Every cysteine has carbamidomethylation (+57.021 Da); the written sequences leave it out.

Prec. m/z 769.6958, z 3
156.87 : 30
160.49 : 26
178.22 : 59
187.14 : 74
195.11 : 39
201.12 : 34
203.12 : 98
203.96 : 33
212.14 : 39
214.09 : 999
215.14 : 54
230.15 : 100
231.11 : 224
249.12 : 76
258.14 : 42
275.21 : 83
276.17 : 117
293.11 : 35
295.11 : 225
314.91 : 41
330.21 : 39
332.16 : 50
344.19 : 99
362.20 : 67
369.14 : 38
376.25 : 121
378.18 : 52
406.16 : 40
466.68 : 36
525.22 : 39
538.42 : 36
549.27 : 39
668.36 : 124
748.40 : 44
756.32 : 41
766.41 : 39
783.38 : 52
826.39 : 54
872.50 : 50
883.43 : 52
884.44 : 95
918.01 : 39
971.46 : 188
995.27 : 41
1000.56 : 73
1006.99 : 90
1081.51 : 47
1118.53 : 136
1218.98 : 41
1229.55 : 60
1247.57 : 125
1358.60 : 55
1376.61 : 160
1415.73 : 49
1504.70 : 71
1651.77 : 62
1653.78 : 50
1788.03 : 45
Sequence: FM(ox)FTIFKEEFSTDYETKK
Confidence: high, 99%
Also possible: -
Modifications: oxidation on M2 | Chemical formula: C108H155N21O33S | Explained intensity: 45% | Bonds covered: 12 of 17 | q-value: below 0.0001
Peaks accounted for: {"y2": 275.21, "y3": 376.25, "y5": 668.36, "y6": 783.38, "y7": 884.44, "y8": 971.46, "y9": 1118.53, "y10": 1247.57, "y11": 1376.61, "y12": 1504.70, "y13": 1651.77, "y13++": 826.39, "y16++": 1006.99, "b2": 295.11, "y10-H2O": 1229.55, "y11-H2O": 1358.60, "b2-CH4SO": 231.11, "b3-CH4SO": 378.18, "b4-H2O": 525.22, "internal-FTI-H2O": 344.19, "internal-FTI": 362.20, "internal-EEF": 406.16}

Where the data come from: Taxon: Flavobacterium johnsoniae UW101. Experimental condition: strain: UW101; material: soluble fraction; extract: SDS-PAGE gel bands, trypsin digest. The protease used was trypsin. Spectra from Orbitrap Fusion Lumos.